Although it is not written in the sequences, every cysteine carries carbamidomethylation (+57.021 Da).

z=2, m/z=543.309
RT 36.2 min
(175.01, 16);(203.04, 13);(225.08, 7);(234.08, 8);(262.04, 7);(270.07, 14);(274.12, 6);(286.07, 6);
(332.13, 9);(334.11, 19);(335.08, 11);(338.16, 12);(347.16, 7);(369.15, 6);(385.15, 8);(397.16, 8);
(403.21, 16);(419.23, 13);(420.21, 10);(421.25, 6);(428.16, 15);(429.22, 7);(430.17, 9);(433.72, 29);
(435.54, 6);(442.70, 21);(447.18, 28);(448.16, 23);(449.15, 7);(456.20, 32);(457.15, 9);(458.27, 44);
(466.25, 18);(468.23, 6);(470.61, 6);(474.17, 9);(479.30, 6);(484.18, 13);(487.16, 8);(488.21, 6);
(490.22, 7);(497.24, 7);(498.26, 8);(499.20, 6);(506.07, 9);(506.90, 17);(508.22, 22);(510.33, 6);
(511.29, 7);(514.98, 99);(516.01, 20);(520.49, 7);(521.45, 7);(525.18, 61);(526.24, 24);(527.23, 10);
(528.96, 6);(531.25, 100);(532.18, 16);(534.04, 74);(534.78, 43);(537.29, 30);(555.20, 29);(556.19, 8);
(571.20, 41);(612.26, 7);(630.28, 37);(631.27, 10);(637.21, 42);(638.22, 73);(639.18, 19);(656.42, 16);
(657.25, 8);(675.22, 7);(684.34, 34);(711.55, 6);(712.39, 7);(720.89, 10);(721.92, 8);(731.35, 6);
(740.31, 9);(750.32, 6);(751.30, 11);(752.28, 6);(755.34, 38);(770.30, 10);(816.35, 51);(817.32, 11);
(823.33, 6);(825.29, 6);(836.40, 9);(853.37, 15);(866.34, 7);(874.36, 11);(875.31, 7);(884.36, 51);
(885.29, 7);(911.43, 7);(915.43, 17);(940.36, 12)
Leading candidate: VAVWVGAEVR
Reliability: 99%
Modified residues: none; Molecular formula: C50H80N14O13; Theoretical neutral mass: 1084.6029 Da; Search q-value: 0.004; Measured neutral mass: 1084.603 Da; Cleavage: one end was not made by the enzyme
Fragment matches: 531.25 [y(5)], 534.04 [parent-H2O²⁺], 816.35 [y(7)], 458.27 [y(8)²⁺], 630.28 [y(6)], 456.20 [b(4)], 537.29 [b(5)-H2O], 555.20 [b(5)], 915.43 [y(8)], 175.01 [y(1)], 532.18 [y(5)+i], 403.21 [y(3)], 428.16 [a(4)], 270.07 [b(3)], 817.32 [y(7)+i], 631.27 [y(6)+i], 474.17 [y(4)], 385.15 [y(3)-H2O], 556.19 [b(5)+i], 911.43 [b(9)], 274.12 [y(2)]

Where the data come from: The sample: run type: standard; material: synthetic tryptic peptide pool. Data were collected with CID fragmentation on Orbitrap Fusion ETD. Fragment m/z values are accurate only to about 0.5. Origin: chemical peptide synthesis.